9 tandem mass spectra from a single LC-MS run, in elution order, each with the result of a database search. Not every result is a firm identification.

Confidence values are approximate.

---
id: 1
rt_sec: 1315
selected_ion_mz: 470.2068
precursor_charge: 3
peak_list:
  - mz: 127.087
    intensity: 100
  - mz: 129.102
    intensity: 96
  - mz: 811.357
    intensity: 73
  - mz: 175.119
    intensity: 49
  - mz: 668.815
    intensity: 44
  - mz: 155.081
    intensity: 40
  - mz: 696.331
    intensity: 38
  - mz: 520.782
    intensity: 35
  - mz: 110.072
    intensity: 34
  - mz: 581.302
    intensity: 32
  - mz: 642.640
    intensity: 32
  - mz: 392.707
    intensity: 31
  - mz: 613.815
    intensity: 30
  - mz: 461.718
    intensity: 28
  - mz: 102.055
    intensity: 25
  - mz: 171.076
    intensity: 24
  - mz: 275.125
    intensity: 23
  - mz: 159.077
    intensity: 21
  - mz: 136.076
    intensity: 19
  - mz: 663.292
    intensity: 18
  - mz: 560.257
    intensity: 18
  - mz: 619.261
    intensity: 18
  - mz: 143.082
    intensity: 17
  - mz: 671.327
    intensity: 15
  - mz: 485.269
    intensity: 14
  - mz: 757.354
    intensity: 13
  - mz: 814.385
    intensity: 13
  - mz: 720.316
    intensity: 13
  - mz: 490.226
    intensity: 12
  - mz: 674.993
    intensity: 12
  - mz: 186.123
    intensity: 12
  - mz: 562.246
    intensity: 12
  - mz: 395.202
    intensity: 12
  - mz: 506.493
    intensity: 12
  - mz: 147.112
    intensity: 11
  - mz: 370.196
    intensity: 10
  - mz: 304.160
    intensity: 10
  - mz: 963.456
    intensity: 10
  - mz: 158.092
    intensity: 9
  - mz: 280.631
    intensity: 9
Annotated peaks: {"175.119": "y1", "304.160": "y2", "490.226": "y3", "619.261": "y4", "720.316": "y5", "275.125": "b2", "560.257": "b5", "280.631": "b5^2+", "158.092": "y1-NH3", "370.196": "b3-H2O", "102.055": "imm E", "110.072": "imm H"}
Proposed peptide: HHLDGETEE(+57.02)ER (confidence 50%) / HHLD(+57.02)GETEEER (confidence 15%)
These differ only in where the modification sits.
Observed mass: 1407.599 Da

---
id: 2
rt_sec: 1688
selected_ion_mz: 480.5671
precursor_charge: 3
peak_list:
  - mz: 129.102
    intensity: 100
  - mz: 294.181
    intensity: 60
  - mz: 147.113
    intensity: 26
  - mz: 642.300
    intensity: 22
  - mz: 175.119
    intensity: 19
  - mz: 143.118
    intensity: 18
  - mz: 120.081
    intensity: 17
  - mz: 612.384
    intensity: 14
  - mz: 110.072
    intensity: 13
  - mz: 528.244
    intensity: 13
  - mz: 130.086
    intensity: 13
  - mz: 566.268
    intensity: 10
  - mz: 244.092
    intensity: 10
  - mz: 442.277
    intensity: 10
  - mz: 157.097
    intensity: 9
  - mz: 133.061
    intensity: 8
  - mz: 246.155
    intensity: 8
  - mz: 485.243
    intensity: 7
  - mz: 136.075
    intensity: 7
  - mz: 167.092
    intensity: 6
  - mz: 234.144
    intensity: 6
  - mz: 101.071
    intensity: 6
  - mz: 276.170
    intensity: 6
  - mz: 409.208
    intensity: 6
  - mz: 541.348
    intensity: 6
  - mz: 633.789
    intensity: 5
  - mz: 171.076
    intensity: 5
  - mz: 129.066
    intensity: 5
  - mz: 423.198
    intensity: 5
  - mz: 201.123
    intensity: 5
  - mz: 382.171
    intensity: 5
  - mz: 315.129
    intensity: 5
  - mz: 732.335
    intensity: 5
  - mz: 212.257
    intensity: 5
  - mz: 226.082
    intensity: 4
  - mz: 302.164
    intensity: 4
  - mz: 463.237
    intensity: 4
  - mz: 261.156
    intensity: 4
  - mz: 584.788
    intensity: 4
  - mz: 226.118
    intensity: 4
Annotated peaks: {"147.113": "y1", "261.156": "y2", "528.244": "y8^2+", "584.788": "y9^2+", "642.300": "y10^2+", "157.097": "b2", "130.086": "y1-NH3", "633.789": "y10-NH3^2+", "129.102": "a2", "423.198": "int DLH(+57.02)", "101.071": "imm Q", "110.072": "imm H"}
Proposed peptide: GVDLH(+57.02)EQSQQNK (confidence 25%) / GVDLHE(+57.02)QSQQNK (confidence 10%)
These differ only in where the modification sits.
Observed mass: 1438.679 Da

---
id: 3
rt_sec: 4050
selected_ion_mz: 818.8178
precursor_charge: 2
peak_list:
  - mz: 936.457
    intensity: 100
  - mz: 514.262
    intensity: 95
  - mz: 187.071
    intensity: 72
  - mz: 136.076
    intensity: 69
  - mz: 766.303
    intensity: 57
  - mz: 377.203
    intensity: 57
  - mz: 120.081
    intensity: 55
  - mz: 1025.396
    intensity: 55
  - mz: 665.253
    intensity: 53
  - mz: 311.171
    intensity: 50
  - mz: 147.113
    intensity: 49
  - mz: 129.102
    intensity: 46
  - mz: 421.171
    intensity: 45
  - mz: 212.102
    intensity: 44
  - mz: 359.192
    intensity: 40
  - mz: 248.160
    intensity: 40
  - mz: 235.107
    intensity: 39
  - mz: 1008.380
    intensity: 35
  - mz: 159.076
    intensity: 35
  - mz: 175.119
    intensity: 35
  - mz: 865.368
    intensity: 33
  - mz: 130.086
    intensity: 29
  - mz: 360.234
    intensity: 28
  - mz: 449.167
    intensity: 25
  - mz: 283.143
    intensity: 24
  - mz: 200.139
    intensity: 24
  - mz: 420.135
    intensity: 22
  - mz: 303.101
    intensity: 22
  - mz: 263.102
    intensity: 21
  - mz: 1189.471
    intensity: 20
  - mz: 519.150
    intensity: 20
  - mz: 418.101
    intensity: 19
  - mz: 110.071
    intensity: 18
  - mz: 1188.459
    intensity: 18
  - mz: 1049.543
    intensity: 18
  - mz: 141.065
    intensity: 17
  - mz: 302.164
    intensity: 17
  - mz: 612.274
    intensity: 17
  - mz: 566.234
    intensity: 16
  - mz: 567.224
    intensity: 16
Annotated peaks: {"147.113": "y1", "248.160": "y2", "377.203": "y3", "514.262": "y4", "665.253": "y5", "766.303": "y6", "865.368": "y7", "1025.396": "y8", "1188.459": "y9", "187.071": "b2", "449.167": "b4", "129.102": "y1-H2O", "130.086": "y1-NH3", "359.192": "y3-H2O", "1008.380": "y8-NH3", "159.076": "a2", "421.171": "a4", "235.107": "int DF-CO", "263.102": "int DF", "418.101": "int C(+47.98)HE", "519.150": "int TC(+47.98)HE", "110.071": "imm H", "120.081": "imm F", "136.076": "imm Y", "1189.471": "y9 13C"}
Proposed peptide: GEDFYC(+57.02)VTC(+47.98)HETK (confidence 90%)
Mods: carbamidomethylation on C6 and trioxidation on C9
Explained intensity: 70%
Bonds covered: 10 of 12
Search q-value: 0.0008
Observed mass: 1635.621 Da

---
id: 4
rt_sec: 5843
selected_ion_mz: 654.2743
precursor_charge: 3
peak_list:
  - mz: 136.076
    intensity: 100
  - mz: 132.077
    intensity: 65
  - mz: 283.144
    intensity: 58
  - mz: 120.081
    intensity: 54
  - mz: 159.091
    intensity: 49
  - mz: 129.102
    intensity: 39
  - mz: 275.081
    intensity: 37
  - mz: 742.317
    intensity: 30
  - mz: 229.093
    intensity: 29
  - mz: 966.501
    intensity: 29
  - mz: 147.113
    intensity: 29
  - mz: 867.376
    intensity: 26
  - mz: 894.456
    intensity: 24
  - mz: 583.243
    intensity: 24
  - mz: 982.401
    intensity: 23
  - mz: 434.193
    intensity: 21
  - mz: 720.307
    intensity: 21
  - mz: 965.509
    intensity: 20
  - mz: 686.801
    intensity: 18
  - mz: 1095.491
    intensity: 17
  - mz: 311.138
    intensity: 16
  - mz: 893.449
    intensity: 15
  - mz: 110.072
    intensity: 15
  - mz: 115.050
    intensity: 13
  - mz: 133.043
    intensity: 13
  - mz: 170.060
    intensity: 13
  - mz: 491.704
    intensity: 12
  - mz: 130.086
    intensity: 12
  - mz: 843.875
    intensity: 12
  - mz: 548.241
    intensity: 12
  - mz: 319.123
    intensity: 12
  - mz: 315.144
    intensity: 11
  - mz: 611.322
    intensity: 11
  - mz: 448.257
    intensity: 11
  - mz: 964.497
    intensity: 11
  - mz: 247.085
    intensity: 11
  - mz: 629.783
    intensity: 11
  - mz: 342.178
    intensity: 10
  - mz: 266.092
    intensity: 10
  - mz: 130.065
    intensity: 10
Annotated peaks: {"147.113": "y1", "583.243": "y4", "720.307": "y5", "867.376": "y6", "434.193": "y6^2+", "982.401": "y7", "491.704": "y7^2+", "1095.491": "y8", "548.241": "y8^2+", "629.783": "y9^2+", "686.801": "y10^2+", "843.875": "y12^2+", "275.081": "b2", "129.102": "y1-H2O", "130.086": "y1-NH3", "742.317": "y11-NH3^2+", "247.085": "a2", "315.144": "int WQ", "110.072": "imm H", "120.081": "imm F", "133.043": "imm C(cam)", "136.076": "imm Y", "159.091": "imm W"}
Proposed peptide: NC(+57.02)WQNYLDFHRC(+47.98)EK (confidence 85%)
Mods: carbamidomethylation on C2 and trioxidation on C12
Explained intensity: 62%
Bonds covered: 9 of 13
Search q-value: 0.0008
Observed mass: 1959.801 Da

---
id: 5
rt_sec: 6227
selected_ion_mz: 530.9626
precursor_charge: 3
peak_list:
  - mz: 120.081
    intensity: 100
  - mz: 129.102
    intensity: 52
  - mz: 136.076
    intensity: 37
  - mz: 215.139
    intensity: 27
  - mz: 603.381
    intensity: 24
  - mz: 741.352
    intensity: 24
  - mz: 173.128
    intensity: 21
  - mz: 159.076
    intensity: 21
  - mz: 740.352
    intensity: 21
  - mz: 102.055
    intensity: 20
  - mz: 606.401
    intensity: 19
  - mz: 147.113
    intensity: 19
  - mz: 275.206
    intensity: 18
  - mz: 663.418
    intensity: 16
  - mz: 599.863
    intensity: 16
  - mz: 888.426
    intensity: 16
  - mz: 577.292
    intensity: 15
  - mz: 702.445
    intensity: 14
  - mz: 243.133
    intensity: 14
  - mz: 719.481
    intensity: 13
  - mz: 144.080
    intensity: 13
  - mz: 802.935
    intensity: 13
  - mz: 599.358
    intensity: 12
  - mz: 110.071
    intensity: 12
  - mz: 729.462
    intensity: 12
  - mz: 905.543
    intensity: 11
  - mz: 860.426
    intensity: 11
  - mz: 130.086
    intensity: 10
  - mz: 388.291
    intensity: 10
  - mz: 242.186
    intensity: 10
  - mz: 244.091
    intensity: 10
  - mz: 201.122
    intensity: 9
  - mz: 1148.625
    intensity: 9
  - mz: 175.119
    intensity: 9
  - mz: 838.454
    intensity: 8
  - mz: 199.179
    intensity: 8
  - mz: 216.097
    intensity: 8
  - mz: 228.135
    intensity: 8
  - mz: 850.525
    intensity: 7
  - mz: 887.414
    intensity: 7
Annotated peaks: {"147.113": "y1", "275.206": "y2", "388.291": "y3", "606.401": "y5", "719.481": "y6", "905.543": "y7", "1148.625": "y9", "243.133": "b2", "129.102": "y1-H2O", "130.086": "y1-NH3", "702.445": "y6-NH3", "215.139": "a2", "102.055": "imm E", "120.081": "imm F"}
Proposed peptide: IESLNEE(+57.02)IAFLKK (confidence 70%)
Observed mass: 1589.866 Da

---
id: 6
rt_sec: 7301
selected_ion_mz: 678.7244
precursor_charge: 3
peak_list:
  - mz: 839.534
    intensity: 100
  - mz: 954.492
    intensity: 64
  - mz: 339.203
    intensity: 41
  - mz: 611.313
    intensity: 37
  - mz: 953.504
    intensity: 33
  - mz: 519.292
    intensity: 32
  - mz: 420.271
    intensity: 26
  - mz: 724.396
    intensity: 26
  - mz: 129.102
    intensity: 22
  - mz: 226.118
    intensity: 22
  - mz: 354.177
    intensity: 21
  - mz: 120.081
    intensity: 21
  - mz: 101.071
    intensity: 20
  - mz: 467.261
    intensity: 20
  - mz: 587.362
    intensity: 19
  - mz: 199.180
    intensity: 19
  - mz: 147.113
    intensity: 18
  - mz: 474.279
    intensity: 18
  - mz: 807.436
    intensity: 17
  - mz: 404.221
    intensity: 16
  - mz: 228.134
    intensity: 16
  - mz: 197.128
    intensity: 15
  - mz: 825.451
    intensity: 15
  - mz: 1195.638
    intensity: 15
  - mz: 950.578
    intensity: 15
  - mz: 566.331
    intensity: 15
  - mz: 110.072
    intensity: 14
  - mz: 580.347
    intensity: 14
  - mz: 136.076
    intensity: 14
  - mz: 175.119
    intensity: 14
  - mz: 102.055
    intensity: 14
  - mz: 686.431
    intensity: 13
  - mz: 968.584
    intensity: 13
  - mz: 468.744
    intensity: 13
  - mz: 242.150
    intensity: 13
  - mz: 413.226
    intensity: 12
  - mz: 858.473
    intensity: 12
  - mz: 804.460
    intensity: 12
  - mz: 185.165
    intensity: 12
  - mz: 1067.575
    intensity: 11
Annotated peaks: {"147.113": "y1", "839.534": "y7", "420.271": "y7^2+", "611.313": "b5", "724.396": "b6", "825.451": "b7", "413.226": "b7^2+", "954.492": "b8", "1067.575": "b9", "1195.638": "b10", "129.102": "y1-H2O", "950.578": "y8-NH3", "175.119": "b3-H2O^2+", "807.436": "b7-H2O", "404.221": "b7-H2O^2+", "468.744": "b8-H2O^2+", "226.118": "int QP", "242.150": "int IQ", "339.203": "int IQP", "354.177": "int QPQ", "467.261": "int IQPQ", "580.347": "int PQQLL", "101.071": "imm Q", "102.055": "imm E"}
Proposed peptide: LRPEDITQ(+0.98)IQPQQLLLK (confidence 85%) / LRPEDITQIQ(+0.98)PQQLLLK (confidence 5%)
These differ only in where the modification sits.
Mods: deamidation on Q8
Explained intensity: 68%
Bonds covered: 7 of 16
Observed mass: 2033.151 Da

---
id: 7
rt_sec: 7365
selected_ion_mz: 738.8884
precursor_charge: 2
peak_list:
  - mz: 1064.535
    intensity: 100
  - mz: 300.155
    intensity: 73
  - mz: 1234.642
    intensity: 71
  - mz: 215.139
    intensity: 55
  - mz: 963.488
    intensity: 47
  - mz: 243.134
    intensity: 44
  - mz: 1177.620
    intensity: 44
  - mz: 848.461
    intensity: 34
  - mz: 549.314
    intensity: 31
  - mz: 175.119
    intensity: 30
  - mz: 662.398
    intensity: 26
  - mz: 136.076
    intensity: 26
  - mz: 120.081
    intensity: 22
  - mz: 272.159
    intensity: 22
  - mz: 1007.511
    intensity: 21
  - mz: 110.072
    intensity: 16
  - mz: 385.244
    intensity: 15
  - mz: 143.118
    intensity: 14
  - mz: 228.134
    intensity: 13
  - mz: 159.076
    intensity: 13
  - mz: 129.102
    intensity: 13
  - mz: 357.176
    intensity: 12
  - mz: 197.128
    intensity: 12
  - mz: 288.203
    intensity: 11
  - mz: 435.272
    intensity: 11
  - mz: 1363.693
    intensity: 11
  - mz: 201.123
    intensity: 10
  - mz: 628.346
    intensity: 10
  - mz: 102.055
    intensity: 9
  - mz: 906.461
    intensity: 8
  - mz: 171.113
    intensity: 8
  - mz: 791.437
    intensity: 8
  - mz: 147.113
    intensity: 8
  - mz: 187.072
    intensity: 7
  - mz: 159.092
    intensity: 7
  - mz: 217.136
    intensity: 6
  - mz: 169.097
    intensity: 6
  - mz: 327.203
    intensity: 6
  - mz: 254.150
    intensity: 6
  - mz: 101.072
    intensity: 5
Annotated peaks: {"175.119": "y1", "288.203": "y2", "435.272": "y3", "549.314": "y4", "662.398": "y5", "848.461": "y6", "963.488": "y7", "1064.535": "y8", "1177.620": "y9", "1234.642": "y10", "1363.693": "y11", "243.134": "b2", "300.155": "b3", "215.139": "a2", "272.159": "a3", "143.118": "int GL-CO", "159.076": "int EG-CO", "171.113": "int GL", "187.072": "int EG", "228.134": "int IN", "102.055": "imm E", "120.081": "imm F"}
Proposed peptide: LEGLTDE(+57.02)INFLR (confidence 60%) / LEGLTD(+57.02)EINFLR (confidence 15%)
These differ only in where the modification sits.
Observed mass: 1475.762 Da

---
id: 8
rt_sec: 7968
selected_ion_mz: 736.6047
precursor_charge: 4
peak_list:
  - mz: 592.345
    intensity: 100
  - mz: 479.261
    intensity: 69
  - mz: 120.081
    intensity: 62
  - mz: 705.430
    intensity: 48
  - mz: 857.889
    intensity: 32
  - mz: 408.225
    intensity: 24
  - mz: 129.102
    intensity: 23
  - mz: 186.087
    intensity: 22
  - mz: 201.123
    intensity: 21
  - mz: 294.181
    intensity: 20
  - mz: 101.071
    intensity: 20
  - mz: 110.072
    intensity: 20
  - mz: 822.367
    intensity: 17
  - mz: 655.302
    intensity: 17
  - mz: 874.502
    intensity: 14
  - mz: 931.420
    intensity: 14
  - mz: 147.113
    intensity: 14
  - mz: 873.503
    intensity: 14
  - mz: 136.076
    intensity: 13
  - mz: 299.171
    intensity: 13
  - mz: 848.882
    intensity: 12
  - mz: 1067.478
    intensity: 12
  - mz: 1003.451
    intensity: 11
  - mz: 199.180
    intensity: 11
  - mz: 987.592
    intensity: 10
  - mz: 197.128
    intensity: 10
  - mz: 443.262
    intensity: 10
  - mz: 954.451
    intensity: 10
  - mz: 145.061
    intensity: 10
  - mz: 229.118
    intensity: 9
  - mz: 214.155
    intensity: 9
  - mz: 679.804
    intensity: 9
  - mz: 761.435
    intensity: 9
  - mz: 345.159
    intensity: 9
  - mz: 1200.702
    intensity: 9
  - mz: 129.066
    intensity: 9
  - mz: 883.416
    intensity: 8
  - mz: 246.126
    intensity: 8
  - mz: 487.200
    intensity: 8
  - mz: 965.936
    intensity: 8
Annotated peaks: {"147.113": "y1", "294.181": "y2", "408.225": "y3", "479.261": "y4", "592.345": "y5", "705.430": "y6", "129.066": "b1", "186.087": "b2", "299.171": "b3", "129.102": "y1-H2O", "101.071": "a1", "145.061": "int SG", "201.123": "int DI-CO", "229.118": "int DI", "110.072": "imm H", "120.081": "imm F"}
Proposed peptide: (+57.02)-AGLTMNDIDAFEFHEAFSGQILANFK (confidence 35%)
Observed mass: 2942.390 Da

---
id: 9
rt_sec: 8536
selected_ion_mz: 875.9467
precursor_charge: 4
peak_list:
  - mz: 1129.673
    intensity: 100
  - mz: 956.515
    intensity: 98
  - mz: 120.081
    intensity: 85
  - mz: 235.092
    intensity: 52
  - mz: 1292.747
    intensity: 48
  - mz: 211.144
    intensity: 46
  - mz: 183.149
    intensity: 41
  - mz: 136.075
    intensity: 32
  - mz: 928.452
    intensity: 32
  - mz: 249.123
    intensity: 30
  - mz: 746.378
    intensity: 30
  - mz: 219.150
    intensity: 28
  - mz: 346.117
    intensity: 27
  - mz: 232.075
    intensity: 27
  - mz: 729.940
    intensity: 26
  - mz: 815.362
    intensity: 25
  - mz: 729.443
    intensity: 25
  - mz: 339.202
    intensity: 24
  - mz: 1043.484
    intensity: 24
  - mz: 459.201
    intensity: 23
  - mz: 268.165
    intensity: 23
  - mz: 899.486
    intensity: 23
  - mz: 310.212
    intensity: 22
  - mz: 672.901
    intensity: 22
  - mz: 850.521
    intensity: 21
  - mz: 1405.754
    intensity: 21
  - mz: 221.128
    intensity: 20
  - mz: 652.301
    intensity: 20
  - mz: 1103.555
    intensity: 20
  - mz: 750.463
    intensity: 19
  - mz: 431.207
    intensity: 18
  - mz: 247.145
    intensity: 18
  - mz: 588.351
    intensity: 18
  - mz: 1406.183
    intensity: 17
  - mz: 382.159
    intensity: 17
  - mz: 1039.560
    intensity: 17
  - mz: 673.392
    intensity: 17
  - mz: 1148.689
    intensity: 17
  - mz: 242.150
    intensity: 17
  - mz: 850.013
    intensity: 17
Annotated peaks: {"235.092": "y2", "382.159": "y3", "652.301": "b6", "815.362": "b7", "928.452": "b8", "1043.484": "b9", "310.212": "int PLV", "120.081": "imm F", "136.075": "imm Y"}
Proposed peptide: HTIQGDYIDTM(+15.99)EEIADLVGVRPNILPLVFTD (confidence 35%) / HTIQGDYIDTMEEIADLVGVRPNILP(+15.99)LVFTD (confidence 10%) / HTIQGDYIDTMEEIADLVGVRP(+15.99)NILPLVFTD (confidence 10%)
These differ only in where the modification sits.
Observed mass: 3499.758 Da

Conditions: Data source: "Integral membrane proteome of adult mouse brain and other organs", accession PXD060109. The sample derives from Mus musculus. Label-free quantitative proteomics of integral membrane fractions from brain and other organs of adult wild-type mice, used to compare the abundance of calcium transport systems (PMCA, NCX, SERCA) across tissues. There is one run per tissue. Conditions of this sample: genotype: wild type; material: bladder; extract: integral membrane fraction (carbonate-extracted); time: adult. Proteolytic enzyme: trypsin.